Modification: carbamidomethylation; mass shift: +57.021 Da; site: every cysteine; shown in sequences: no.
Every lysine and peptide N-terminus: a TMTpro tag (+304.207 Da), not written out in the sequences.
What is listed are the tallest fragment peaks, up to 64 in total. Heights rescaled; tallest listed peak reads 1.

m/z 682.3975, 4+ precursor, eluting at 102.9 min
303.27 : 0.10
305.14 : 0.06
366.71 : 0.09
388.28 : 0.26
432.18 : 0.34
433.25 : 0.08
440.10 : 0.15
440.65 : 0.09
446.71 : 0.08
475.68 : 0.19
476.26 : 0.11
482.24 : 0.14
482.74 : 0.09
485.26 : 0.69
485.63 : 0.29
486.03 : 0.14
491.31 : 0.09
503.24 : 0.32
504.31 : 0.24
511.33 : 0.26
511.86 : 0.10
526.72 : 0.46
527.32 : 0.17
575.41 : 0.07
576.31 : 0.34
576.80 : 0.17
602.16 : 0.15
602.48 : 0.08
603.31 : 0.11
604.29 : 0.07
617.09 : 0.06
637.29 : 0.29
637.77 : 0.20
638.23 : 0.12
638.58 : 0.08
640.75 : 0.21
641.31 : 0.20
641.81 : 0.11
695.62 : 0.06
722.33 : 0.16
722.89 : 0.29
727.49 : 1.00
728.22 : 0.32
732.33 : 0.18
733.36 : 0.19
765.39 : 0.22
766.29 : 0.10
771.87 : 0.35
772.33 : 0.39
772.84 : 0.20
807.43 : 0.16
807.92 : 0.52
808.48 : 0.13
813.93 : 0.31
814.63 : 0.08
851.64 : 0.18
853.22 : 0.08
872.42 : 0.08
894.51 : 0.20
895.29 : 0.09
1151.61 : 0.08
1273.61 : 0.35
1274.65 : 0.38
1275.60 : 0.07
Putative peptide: VQAEFAAKPYEELIQLIR [high]
Formula: C114[13C]14H206N26[15N]4O34; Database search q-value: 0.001; Source protein: Uncharacterized protein (KY5_2021, A0A291Q5P7); Position in protein: 64-81; Precursor neutral mass: 2725.561 Da; Order taken from the database: V1-E4, A6-K8, P9-R18
Fragment assignments:
* 511.33 = y4-H2O or b7++
* 575.41 = a3
* 617.09 = y13+++
* 637.29 = y10++
* 727.49 = b8++
* 732.33 = b4
* 1273.61 = y10

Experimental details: Material from Streptomyces formicae was analysed. Experimental condition: material: whole-cell biomass; medium: SFM agar; time: 5 days growth. The protease here was trypsin. Mass spectrometer: Orbitrap Eclipse. Fragmentation method: CID. Fragments were measured at unit resolution, so match them within 0.5 m/z.